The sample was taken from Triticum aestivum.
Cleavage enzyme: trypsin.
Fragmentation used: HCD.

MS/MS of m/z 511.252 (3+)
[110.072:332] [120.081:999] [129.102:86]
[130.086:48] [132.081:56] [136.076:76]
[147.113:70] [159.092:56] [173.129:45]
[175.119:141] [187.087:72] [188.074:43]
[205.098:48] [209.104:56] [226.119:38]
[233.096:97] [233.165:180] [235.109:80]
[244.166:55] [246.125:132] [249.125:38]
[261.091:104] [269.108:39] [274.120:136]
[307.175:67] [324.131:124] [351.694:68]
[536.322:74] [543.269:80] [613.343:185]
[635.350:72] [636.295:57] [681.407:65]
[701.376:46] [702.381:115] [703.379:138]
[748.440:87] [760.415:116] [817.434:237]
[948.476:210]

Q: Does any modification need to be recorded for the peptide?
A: Modifications to report: none.

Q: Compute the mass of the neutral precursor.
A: From (m/z − 1.00728) × 3 we get 1530.734 Da.

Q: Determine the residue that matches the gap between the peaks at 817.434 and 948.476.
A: Difference 131.042, in line with methionine (M) (residue mass 131.040).

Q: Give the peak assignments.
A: 175.12 is y1 +R, 536.32 is y4 +TFL, 760.42 is y6 +SH, 817.43 is y7 +G, 948.48 is y8 +M, 543.27 is y9++ +H, 636.30 is y11++ +DA, 233.17 is a2, 209.10 is internal AH, 249.13 is internal TF, 269.11 is internal HM, 324.13 is internal DAH, 110.07 is imm H, 120.08 is imm F

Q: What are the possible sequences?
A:
1. FLDAHMGSHTFLR [0.99]